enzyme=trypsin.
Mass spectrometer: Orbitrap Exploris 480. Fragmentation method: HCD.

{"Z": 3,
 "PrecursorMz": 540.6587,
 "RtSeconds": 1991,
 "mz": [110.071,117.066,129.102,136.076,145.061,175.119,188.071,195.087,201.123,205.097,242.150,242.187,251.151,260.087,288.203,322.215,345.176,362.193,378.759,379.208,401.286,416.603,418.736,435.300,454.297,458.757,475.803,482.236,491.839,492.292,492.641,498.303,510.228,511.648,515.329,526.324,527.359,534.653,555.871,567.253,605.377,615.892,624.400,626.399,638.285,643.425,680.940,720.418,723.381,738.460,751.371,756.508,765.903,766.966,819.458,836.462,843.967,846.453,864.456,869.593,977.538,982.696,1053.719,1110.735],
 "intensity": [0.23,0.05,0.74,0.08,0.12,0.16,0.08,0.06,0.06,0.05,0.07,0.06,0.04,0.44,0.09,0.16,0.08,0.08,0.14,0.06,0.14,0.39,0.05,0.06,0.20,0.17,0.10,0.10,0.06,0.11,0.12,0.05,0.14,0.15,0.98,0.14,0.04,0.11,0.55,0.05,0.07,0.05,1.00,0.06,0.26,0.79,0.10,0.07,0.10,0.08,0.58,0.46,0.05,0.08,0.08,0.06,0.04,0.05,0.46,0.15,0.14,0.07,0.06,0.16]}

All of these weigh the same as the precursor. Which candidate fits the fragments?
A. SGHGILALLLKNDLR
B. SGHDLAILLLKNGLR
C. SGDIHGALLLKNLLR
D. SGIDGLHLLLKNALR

C, which is SGDIHGALLLKNLLR. Matched b and y ions per candidate: 5 for A, 8 for B, 27 for C and 6 for D.

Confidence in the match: firm
Identified fragments: y1 at 175.119; y2 at 288.203; y3 at 401.286; y4 at 515.329; y5 at 643.425; y5(2+) at 322.215; y6 at 756.508; y6(2+) at 378.759; y7 at 869.593; y7(2+) at 435.300; y8(2+) at 491.839; y9 at 1053.719; y9(2+) at 527.359; y10 at 1110.735; y10(2+) at 555.871; y11(2+) at 624.400; y12(2+) at 680.940; y12(3+) at 454.297; y13(2+) at 738.460; y13(3+) at 492.641; y14(2+) at 766.966; y14(3+) at 511.648; b2 at 145.061; b3 at 260.087; b5 at 510.228; b6 at 567.253; b7 at 638.285; b8 at 751.371; b9 at 864.456; b10 at 977.538; y4-17 at 498.303; y5-17 at 626.399; y11-17(2+) at 615.892; b9-18 at 846.453; a2 at 117.066; a5 at 482.236; a8 at 723.381; a9 at 836.462; precursor-18(3+) at 534.653; int. HG at 195.087; int. GAL at 242.150; int. LK at 242.187; int. IH at 251.151; int. IHGA at 379.208; immonium H at 110.071